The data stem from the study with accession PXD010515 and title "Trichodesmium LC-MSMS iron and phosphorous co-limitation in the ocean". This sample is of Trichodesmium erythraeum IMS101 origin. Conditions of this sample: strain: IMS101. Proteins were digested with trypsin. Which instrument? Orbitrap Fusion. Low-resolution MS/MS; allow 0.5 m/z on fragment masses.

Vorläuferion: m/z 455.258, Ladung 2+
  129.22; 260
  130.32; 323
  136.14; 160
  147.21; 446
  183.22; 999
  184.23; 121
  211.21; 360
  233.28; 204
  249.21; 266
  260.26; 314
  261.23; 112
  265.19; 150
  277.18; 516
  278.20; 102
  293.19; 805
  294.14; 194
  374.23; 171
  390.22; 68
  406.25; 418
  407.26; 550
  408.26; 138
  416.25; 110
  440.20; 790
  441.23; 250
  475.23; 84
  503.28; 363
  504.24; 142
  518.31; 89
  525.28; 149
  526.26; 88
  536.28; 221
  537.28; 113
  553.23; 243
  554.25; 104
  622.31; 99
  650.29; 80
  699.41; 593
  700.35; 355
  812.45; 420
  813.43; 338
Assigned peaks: 147.21 y1 +K | 260.26 y2 +I | 407.26 y3 +F | 536.28 y4 +E | 699.41 y5 +Y | 812.45 y6 +L | 211.21 b2 +PL | 374.23 b3 +Y | 503.28 b4 +E | 650.29 b5 +F | 129.22 y1-H2O | 390.22 y3-NH3 | 518.31 y4-H2O | 183.22 a2 | 622.31 a5 | 136.14 Imm-Y | 408.26 y3 isotope | 504.24 b4 isotope | 700.35 y5 isotope
Candidate sequences:
1. PLYEFIK: 0.99
Chemical formula: C46H68N8O11; Explained intensity: 52%; Bonds covered: 6 of 6; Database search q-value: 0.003; Source protein: 6-phosphogluconolactonase (pgl, Q118T7); Location: 48-54; Observed mass: 908.501 Da; Residues whose order the peaks leave open: none